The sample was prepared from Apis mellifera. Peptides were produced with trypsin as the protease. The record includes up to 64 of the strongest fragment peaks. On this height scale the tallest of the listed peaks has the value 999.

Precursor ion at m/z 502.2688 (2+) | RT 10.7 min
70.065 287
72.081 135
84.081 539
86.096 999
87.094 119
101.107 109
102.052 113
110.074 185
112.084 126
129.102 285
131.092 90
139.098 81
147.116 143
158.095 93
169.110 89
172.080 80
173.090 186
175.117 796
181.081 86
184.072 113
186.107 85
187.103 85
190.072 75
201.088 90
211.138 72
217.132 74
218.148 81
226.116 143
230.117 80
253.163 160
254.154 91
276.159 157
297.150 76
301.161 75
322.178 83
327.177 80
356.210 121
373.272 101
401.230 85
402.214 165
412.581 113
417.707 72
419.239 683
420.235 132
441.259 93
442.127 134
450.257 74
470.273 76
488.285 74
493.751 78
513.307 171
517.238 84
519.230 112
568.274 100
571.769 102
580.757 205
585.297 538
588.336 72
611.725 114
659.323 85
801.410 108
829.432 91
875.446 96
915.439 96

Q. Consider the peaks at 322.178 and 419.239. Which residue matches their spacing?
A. The interval measures 97.061 and matches proline (P), residue mass 97.053.

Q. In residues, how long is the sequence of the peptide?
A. Length: 8 residues.

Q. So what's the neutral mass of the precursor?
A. It is 1002.523 Da, since (m/z − 1.00728) × 2 gives that value.

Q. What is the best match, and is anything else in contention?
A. AEIRDPFR, 0.99

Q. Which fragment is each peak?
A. y1 175.12, y2 322.18, y3 419.24, y6²⁺ 402.21, b2 201.09, b4 470.27, b5 585.30, b7 829.43, y1-NH3 158.10, y3-H2O 401.23, y4-NH3 517.24, y7-NH3 915.44, b5-NH3 568.27, a2 173.09, precursor-NH3²⁺ 493.75, Imm-P 70.07, Imm-L/I 86.10, Imm-E 102.05, Imm-R-NH3 112.08, y3+i 420.24